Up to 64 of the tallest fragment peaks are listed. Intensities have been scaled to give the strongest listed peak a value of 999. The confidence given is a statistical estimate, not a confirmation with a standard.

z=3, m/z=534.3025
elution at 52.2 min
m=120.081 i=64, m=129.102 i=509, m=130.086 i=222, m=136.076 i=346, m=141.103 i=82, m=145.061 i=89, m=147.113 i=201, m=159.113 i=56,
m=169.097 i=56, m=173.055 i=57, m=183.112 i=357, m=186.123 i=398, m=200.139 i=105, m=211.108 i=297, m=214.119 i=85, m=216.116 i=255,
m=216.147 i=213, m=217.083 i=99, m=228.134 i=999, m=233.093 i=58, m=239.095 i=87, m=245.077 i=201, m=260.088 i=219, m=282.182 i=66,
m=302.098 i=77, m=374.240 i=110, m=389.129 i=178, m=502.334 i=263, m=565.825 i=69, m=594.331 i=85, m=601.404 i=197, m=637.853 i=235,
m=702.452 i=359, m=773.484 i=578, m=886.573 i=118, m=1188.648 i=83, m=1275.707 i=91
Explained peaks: 129.10 -> y1-18, 130.09 -> y1-17, 145.06 -> int(SG), 147.11 -> y1, 173.06 -> int(GD), 186.12 -> int(NV-28), 200.14 -> a2, 211.11 -> b2-17, 214.12 -> int(NV), 217.08 -> int(DE-28), 228.13 -> b2, 245.08 -> int(DE), 260.09 -> int(SGD), 302.10 -> int(GDE), 374.24 -> y3, 389.13 -> int(SGDE), 502.33 -> y4, 565.83 -> y10^2, 594.33 -> y11^2, 601.40 -> y5, 637.85 -> y12^2, 702.45 -> y6, 773.48 -> y7, 886.57 -> y8
Proposed sequence: LNVSGDELATVKNIK
Assignment confidence: 99%
PTMs: none | Formula: C69H121N19O24 | Precursor mass error: +1.6 ppm | Residues whose order the peaks leave open: L1-N2, D6-E7, N13-I14

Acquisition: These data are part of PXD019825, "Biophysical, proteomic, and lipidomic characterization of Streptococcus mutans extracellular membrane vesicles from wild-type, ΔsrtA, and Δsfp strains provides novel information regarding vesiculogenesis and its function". The sample under study is from Streptococcus mutans serotype C. Sample details: material: cytoplasmic membrane; medium: Terleckyj defined medium; genotype: sfp deletion. Enzyme: trypsin. The instrument was Q Exactive HF.